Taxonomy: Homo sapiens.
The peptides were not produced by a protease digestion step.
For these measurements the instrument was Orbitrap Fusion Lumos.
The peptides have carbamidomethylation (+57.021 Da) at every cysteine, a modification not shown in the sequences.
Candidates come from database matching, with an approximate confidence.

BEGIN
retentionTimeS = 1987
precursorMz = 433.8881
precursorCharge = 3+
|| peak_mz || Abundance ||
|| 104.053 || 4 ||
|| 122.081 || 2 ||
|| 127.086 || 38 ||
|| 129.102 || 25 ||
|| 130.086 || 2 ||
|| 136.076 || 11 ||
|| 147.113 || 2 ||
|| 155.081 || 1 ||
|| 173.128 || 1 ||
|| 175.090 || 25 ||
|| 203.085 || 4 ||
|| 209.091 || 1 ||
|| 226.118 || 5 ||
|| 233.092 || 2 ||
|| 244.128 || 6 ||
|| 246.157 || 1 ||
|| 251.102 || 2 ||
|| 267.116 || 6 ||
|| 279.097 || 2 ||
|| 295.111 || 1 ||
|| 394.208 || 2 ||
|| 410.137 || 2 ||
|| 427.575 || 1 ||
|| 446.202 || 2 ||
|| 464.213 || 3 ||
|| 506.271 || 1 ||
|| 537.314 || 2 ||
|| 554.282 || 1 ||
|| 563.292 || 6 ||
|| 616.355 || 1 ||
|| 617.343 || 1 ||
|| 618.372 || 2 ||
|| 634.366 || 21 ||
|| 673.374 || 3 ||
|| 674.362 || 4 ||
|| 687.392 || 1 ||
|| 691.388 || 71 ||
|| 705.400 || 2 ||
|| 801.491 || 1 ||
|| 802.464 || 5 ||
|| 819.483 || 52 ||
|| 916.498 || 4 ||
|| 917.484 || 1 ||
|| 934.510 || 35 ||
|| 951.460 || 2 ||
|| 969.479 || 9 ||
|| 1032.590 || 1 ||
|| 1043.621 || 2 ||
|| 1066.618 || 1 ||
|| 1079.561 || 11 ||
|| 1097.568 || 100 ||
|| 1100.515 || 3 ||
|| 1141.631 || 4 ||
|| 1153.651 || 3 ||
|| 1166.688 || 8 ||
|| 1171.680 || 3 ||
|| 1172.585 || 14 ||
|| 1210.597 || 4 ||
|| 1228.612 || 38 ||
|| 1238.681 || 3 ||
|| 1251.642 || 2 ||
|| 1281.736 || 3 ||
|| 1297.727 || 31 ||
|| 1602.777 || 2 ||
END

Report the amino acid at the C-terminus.
Lysine [K].

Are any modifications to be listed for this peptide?
Negative.

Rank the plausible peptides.
AMYDKGPFRSK
Conf.: 0.99
Lower-ranked matches: none close

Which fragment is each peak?
y1 at 147.113, y4 at 537.314, y5 at 634.366, y6 at 691.388, y7 at 819.483, y8 at 934.510, y9 at 1097.568, y10 at 1228.612, b2 at 203.085, y1-H2O at 129.102, y1-NH3 at 130.086, y5-H2O at 616.355, y5-NH3 at 617.343, y6-H2O at 673.374, y6-NH3 at 674.362, y8-H2O at 916.498, y8-NH3 at 917.484, y9-H2O at 1079.561, y10-H2O at 1210.597, a2 at 175.090, internal GP-CO at 127.086, internal GP at 155.081, internal DK at 244.128, internal YD-CO at 251.102, internal MY-CO at 267.116, internal YD at 279.097, internal MY at 295.111, internal MYD at 410.137, internal YDKG at 464.213, M immonium at 104.053, Y immonium at 136.076

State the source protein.
NAD(P)H dehydrogenase [quinone] 1 (NQO1, P15559), residues 131 to 141.

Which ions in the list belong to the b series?
b2.

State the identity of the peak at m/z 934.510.
That peak, m/z 934.510, is y8: the last 8 residues (DKGPFRSK), charge 1+.